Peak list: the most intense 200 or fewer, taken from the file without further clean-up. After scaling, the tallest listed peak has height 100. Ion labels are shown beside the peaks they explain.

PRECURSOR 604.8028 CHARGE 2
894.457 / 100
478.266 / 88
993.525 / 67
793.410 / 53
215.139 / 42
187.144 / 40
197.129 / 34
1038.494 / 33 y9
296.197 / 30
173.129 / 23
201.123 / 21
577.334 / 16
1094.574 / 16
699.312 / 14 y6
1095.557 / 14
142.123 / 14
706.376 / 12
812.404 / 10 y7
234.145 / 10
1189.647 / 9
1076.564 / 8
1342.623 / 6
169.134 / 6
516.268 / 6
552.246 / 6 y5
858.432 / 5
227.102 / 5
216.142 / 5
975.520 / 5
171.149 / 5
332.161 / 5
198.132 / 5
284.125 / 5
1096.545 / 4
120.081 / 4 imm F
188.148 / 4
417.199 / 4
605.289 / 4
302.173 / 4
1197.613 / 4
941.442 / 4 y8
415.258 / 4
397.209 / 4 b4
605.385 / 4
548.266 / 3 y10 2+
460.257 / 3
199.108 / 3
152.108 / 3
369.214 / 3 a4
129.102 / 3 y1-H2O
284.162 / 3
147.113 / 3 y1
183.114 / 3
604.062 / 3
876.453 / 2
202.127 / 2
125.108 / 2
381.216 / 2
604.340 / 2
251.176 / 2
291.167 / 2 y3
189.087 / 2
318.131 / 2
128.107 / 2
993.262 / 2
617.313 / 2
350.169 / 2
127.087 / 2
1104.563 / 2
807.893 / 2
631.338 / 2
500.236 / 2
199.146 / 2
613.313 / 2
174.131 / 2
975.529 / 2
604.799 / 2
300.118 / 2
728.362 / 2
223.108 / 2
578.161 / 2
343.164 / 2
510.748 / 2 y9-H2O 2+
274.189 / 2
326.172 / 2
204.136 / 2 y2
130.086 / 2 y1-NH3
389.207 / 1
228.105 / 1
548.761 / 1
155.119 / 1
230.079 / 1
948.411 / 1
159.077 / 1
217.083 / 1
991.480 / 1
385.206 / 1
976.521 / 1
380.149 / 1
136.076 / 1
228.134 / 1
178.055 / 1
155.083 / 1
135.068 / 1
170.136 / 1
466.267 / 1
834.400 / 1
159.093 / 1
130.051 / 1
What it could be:
- IGPELFTC[+57.0215]SGK 90%
Modified residues: carbamidomethylation on C8
Calculated mass: 1207.5907 Da
Mass error: +0.3 ppm
Share of listed intensity explained: 11%
Bonds covered: 9 of 10
Protein match: DNA topoisomerase 3-beta-1 (TOP3B, O95985)
Position in protein: 435-445

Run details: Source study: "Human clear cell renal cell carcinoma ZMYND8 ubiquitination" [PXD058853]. Sampled organism(s): Homo sapiens. The study asks how the ubiquitin ligase adaptor SPOP modifies ZMYND8 in clear cell renal cell carcinoma and drives mTOR inhibitor resistance. For this dataset, tagged ZMYND8 was co-expressed with ubiquitin and SPOP in 293T cells and immunopurified (anti-HA or anti-Flag) to map ubiquitination sites. Conditions of this sample: strain: HEK293T; material: cell lysate immunoprecipitate; genotype: overexpression of tagged ZMYND8, ubiquitin and SPOP. The peptides come from proteins digested with trypsin. MS instrument: LTQ Orbitrap Elite. The software merged each recognised isotope cluster into one peak at charge 1.